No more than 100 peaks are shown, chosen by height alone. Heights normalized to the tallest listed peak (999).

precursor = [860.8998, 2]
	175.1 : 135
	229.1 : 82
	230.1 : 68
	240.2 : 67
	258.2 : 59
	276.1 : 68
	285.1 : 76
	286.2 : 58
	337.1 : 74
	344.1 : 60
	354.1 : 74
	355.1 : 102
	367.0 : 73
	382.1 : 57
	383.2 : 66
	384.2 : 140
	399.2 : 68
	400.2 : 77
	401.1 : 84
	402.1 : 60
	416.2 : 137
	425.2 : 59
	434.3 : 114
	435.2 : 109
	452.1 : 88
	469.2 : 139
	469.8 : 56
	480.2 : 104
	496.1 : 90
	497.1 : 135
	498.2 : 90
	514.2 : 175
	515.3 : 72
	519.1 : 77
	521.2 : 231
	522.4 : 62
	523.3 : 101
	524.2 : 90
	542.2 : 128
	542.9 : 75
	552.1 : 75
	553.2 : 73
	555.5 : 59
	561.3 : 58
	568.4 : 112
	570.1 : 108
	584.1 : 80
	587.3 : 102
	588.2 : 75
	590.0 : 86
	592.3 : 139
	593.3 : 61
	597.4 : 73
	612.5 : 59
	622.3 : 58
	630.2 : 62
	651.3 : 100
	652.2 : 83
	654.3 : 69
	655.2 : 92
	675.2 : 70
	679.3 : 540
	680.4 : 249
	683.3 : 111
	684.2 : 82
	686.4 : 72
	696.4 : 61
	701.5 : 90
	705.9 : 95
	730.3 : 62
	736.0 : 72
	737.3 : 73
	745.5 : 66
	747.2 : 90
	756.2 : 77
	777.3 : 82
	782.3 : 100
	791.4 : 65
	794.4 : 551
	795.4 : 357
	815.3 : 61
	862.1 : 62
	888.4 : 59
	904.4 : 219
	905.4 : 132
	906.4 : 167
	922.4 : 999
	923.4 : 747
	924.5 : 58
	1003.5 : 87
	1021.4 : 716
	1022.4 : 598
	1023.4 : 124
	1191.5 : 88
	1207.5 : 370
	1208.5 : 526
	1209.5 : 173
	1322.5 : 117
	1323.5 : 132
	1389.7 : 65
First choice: IGNNDWVQDSASGTTR (near certain, 99%)
Mods: none; Precursor error: +2.2 ppm; Bonds covered: 12 of 15; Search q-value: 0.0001; Measured neutral mass: 1719.785 Da; Residues whose order the peaks leave open: I1-N3, G13-T14
What each peak is: 175.1: y1; 276.1: y2; 434.3: y4; 521.2: y5; 592.3: y6; 679.3: y7; 794.4: y8; 922.4: y9; 1021.4: y10; 1207.5: y11; 1322.5: y12; 285.1: b3; 399.2: b4; 514.2: b5; 416.2: y4-H2O; 777.3: y8-NH3; 904.4: y9-H2O; 1003.5: y10-H2O; 382.1: b4-NH3; 496.1: b5-H2O; 497.1: b5-NH3; 683.3: b6-NH3; 782.3: b7-NH3; 515.3: b5 isotope; 522.4: y5 isotope; 593.3: y6 isotope; 680.4: y7 isotope; 795.4: y8 isotope; 923.4: y9 isotope

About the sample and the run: Taxonomy: Trichodesmium erythraeum IMS101. Conditions of this sample: strain: IMS101. The proteins underwent trypsin digestion. The mass spectrometer used for acquisition was Orbitrap Fusion. Expect fragment mass errors of up to 0.5 m/z.